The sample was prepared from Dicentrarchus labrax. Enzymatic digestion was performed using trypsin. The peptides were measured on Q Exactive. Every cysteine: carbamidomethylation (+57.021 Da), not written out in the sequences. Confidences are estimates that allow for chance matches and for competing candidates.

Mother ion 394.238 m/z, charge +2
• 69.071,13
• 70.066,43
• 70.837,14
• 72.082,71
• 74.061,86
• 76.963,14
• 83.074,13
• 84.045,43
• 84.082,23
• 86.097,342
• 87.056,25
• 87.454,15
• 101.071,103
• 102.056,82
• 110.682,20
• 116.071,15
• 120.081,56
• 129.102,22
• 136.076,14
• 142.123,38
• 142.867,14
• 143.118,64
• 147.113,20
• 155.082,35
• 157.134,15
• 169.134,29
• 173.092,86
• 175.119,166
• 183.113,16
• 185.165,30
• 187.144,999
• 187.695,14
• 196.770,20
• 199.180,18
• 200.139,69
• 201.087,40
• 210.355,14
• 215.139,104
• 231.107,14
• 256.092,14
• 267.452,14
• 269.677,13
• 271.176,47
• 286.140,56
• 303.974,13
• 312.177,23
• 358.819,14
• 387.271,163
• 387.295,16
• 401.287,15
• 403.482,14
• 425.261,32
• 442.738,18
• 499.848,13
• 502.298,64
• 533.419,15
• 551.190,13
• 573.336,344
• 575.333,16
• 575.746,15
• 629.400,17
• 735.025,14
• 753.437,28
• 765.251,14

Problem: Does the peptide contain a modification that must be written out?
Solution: The answer is no.

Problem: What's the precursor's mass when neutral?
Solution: Neutral mass: 786.461 Da; formula: (m/z − 1.00728) × 2.

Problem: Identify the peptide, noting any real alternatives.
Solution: TIADVIR
P(correct): 90%

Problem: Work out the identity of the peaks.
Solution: 175.119 [y1]; 387.271 [y3]; 502.298 [y4]; 573.336 [y5]; 215.139 [b2]; 271.176 [y2-NH3]; 74.061 [a1]; 187.144 [a2]; 286.140 [internal-ADV]; 72.082 [imm. V]; 86.097 [imm. L/I]

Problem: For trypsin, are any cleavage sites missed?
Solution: It has none.

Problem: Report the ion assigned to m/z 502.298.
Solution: That peak, m/z 502.298, is y4: the last 4 residues (DVIR), charge 1+.